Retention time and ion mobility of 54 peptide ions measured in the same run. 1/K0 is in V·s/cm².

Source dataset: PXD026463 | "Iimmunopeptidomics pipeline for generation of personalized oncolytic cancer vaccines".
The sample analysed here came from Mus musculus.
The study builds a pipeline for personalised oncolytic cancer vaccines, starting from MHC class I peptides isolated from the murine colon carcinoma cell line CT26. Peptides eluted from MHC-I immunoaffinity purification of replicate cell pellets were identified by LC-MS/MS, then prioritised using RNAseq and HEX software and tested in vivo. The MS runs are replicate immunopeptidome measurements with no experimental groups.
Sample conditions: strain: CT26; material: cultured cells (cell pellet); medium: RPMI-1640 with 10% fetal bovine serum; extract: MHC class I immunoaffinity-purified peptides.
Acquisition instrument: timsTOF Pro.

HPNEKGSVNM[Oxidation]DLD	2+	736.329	9.3	0.993
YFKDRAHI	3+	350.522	10.7	0.719
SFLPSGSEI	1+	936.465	23.7	1.148
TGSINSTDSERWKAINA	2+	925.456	14.9	1.175
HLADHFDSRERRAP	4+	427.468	9.3	0.783
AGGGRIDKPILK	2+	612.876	11.9	0.968
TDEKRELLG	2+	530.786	10.7	0.904
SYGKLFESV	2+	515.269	19.7	0.870
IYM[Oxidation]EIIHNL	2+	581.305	20.8	0.915
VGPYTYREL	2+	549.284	16.5	0.896
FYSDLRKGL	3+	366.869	15.3	0.756
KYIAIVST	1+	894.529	16.0	1.111
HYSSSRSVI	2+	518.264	3.8	0.866
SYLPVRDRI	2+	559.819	15.1	0.935
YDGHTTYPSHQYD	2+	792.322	11.8	1.021
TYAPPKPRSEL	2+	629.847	12.1	1.015
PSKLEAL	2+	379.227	15.5	0.760
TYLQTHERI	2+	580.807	11.8	0.970
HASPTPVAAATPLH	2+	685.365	13.2	1.019
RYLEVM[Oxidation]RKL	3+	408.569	11.0	0.765
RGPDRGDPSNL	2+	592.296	9.2	0.892
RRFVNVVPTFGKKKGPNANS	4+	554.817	11.7	0.898
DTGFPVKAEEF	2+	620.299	21.8	0.914
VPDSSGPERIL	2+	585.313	16.9	0.906
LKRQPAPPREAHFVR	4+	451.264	9.3	0.823
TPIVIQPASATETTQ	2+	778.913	20.0	1.043
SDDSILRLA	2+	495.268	21.1	0.848
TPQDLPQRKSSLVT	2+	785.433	12.4	1.070
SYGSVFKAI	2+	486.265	19.9	0.813
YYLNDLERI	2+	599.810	22.6	0.941
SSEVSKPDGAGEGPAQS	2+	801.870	10.2	1.033
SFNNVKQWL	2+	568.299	21.4	0.888
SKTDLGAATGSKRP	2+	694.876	14.1	1.056
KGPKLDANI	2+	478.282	11.6	0.850
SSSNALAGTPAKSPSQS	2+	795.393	11.1	1.039
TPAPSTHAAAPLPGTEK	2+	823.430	12.2	1.105
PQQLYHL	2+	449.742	17.1	0.805
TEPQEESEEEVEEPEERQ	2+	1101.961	13.5	1.217
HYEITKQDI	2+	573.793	12.4	0.904
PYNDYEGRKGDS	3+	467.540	9.4	0.785
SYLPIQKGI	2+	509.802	19.5	0.871
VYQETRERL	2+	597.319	10.0	0.955
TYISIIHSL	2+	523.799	23.7	0.877
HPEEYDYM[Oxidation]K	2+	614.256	8.7	0.912
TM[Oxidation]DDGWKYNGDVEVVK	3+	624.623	17.3	0.912
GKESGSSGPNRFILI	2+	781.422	19.9	1.036
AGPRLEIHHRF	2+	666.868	10.9	0.999
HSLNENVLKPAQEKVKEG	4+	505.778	12.0	0.878
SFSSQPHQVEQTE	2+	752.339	11.3	1.035
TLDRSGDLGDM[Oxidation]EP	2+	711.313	14.3	0.997
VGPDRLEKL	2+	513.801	13.2	0.870
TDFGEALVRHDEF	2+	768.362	20.5	1.087
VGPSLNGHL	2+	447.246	15.5	0.804
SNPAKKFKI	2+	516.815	8.9	0.859